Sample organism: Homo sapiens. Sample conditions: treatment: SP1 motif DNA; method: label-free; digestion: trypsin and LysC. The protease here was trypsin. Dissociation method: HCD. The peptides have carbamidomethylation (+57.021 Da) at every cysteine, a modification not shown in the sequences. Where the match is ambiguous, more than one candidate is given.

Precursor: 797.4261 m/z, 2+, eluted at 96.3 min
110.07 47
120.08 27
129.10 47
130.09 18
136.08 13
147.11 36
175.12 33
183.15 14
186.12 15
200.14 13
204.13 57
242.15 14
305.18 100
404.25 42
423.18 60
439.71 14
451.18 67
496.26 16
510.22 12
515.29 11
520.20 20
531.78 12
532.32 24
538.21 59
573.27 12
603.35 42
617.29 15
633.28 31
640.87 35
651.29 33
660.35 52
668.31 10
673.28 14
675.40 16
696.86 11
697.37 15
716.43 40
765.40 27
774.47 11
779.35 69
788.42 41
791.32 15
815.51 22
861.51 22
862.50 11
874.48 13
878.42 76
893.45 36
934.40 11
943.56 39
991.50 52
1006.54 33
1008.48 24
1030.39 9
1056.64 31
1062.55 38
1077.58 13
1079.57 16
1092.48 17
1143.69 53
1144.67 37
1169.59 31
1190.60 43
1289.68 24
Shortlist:
1. [-17.0265]-QAMHSLQVLAQVTGK (confidence 99%)
PTMs: cyclisation to pyroglutamate on the N-terminus; Molecular formula: C69H116N20O21S; Matched intensity: 70%; Taxon: Homo sapiens; Measured neutral mass: 1592.838 Da
Labelled peaks: 110.07 H immonium | 129.10 y1-H2O | 130.09 y1-NH3 | 147.11 y1 | 186.12 y2-H2O | 204.13 y2 | 242.15 LQ internal | 305.18 y3 | 404.25 y4 | 423.18 a4 | 439.71 b8(2+) | 451.18 b4 | 496.26 b9(2+) | 510.22 a5 | 515.29 y5-NH3 | 520.20 b5-H2O | 531.78 b10(2+) | 532.32 y5 | 538.21 b5 | 603.35 y6 | 633.28 b6-H2O | 640.87 y12(2+) | 651.29 b6 | 716.43 y7 | 779.35 b7 | 788.42 p-H2O(2+) | 815.51 y8 | 878.42 b8 | 943.56 y9 | 991.50 b9 | 1056.64 y10 | 1062.55 b10 | 1143.69 y11 | 1190.60 b11 | 1289.68 b12